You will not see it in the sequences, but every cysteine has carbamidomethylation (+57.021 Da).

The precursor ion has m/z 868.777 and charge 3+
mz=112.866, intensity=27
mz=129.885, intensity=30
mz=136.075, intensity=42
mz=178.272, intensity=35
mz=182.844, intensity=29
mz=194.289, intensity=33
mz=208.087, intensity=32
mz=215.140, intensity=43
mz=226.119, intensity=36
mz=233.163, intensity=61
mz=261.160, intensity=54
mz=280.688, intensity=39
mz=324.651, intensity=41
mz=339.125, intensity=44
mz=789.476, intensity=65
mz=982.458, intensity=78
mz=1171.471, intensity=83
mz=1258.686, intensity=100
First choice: FLILDEPTNGMDPDGSIDVLTTIK (60%)
Peak assignments: 789.476 y7 | 1258.686 y12 | 261.160 b2 | 233.163 a2

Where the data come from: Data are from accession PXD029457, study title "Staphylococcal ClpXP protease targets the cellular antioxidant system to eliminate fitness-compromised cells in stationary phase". Source species: Staphylococcus aureus. The study asks how Staphylococcus aureus maintains population fitness in stationary phase after growth with excess glucose, proposing that acetate-induced protein damage triggers ClpXP-dependent cell death by degrading antioxidant capacity. Proteomes of a clpP mutant and wild type were compared in stationary phase, with three biological replicates per group. Enzyme used for proteolysis: trypsin. Spectra were acquired on Orbitrap Fusion Lumos.